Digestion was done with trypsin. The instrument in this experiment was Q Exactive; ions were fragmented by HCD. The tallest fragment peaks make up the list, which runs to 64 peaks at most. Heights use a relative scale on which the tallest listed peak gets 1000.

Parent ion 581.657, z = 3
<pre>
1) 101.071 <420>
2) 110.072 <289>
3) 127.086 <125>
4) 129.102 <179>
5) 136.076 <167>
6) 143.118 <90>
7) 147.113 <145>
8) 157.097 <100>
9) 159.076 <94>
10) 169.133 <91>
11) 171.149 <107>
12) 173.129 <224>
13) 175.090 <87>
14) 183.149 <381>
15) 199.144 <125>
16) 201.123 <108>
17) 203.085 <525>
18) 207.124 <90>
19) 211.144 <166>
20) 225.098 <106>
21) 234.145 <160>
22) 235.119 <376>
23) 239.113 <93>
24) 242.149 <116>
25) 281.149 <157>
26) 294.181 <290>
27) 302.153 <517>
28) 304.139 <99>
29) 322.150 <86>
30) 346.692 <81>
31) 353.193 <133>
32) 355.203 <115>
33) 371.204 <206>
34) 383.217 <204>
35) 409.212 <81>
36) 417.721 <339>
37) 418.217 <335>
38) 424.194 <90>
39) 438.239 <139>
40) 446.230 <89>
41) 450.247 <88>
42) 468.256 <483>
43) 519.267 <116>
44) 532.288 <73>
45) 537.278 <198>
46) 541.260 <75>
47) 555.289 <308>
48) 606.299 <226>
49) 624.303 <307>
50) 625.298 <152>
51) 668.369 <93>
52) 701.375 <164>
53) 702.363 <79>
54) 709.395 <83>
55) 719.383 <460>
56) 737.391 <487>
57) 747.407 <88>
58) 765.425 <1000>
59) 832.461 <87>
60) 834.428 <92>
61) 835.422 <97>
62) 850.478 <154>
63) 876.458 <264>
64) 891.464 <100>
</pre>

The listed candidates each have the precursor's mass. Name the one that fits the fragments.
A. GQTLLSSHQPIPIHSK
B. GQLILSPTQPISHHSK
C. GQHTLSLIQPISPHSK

Final answer: C, GQHTLSLIQPISPHSK.

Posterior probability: 99%
Fragment matches:
ion	m/z
imm. Q	101.071
imm. H	110.072
y1-H2O	129.102
y1	147.113
int. LS-CO	173.129
int. PI-CO	183.149
int. LS	201.123
int. PH-CO	207.124
int. PI	211.144
int. HS	225.098
y2	234.145
int. PH	235.119
int. HT	239.113
int. IQ	242.149
int. SPH-H2O	304.139
int. SPH	322.150
y3-H2O	353.193
y3	371.204
y7++	383.217
b4	424.194
y8-H2O++	438.239
y4-H2O	450.247
y4	468.256
b5-H2O	519.267
int. PISPH	532.288
b5	537.278
y5	555.289
b6-H2O	606.299
b6	624.303
y6	668.369
a7	709.395
b7-H2O	719.383
b7	737.391
y7-H2O	747.407
y7	765.425
b8-H2O	832.461
b8	850.478
y8-NH3	876.458